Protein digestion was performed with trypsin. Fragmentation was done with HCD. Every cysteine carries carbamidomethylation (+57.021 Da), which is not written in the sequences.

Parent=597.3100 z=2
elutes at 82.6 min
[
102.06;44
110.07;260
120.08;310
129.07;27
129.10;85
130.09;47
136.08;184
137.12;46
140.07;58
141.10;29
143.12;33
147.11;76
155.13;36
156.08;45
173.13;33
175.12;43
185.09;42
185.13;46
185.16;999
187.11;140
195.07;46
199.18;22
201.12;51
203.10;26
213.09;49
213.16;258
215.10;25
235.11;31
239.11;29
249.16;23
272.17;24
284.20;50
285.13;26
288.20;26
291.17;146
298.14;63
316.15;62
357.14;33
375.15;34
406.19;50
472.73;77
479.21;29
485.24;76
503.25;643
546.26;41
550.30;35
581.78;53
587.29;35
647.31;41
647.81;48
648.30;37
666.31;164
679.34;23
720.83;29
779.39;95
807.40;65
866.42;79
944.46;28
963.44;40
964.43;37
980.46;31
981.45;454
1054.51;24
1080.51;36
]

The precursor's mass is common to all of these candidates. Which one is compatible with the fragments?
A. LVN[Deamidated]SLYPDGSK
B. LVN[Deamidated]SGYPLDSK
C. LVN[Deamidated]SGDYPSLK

Candidate A, LVN[Deamidated]SLYPDGSK. Ion types: b and y; matched: 10 for A, 6 for B and 6 for C.

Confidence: 90%
Assigned peaks:
y1-H2O+ 129.10
y1-NH3+ 130.09
immonium Y 136.08
y1+ 147.11
int SL-CO 173.13
int PD-CO 185.09
a2+ 185.16
int VN[Deamidated]-CO 187.11
int SL 201.12
int PD 213.09
b2+ 213.16
int VN[Deamidated] 215.10
y3+ 291.17
int N[Deamidated]SL-H2O 298.14
int N[Deamidated]SL 316.15
int PDGS 357.14
y4+ 406.19
int N[Deamidated]SLY 479.21
y5-H2O+ 485.24
y5+ 503.25
y6-H2O+ 648.30
y6+ 666.31
y7+ 779.39
y8+ 866.42
y9-H2O+ 963.44
y9-NH3+ 964.43
y9+ 981.45
y10+ 1080.51